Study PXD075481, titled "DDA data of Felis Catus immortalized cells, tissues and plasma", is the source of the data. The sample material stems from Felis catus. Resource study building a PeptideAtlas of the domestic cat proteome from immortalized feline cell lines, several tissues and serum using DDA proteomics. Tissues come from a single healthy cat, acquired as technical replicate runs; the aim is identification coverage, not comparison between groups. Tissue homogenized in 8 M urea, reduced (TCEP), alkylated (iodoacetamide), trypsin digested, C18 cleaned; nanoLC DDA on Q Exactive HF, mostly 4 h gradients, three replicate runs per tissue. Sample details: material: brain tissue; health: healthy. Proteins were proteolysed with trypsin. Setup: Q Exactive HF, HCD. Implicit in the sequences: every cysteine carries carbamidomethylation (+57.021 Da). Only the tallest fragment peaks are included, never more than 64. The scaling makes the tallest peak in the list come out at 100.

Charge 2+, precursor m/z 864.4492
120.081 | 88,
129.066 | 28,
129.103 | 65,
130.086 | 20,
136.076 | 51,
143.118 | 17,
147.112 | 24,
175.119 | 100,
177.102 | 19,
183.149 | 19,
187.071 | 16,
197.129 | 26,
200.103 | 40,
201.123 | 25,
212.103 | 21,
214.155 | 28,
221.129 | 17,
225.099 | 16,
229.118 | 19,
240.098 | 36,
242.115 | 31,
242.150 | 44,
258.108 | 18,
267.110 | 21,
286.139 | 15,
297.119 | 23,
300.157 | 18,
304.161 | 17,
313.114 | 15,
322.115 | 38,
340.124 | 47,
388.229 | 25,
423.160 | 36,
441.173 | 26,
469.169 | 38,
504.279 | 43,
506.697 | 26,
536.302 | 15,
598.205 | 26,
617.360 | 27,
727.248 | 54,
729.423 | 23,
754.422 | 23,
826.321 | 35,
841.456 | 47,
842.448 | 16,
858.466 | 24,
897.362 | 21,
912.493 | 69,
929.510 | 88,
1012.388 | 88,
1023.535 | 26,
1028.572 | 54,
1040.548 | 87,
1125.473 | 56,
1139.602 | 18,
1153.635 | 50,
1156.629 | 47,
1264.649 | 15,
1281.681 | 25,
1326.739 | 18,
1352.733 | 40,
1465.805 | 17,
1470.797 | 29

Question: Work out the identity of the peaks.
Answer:
mz,ion
175.119,y1
388.229,y4
729.423,y7
858.466,y8
929.510,y9
1028.572,y10
1156.629,y11
1326.739,y13
1470.797,y15
258.108,b2
1139.602,y11-NH3
240.098,b2-H2O
297.119,b3-H2O
441.173,b5-H2O
242.150,internal-VAA
300.157,internal-VAE

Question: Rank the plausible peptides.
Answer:
1. EQGSGLQVAEELVAAAR	very strong, 99%

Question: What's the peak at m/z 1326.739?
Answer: You are looking at y13 at m/z 1326.739, which corresponds to the last 13 residues (GLQVAEELVAAAR), charge 1+.

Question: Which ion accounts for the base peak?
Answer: m/z 175.119: y1, the last residue (R), charge 1+.

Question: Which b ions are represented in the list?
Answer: b2.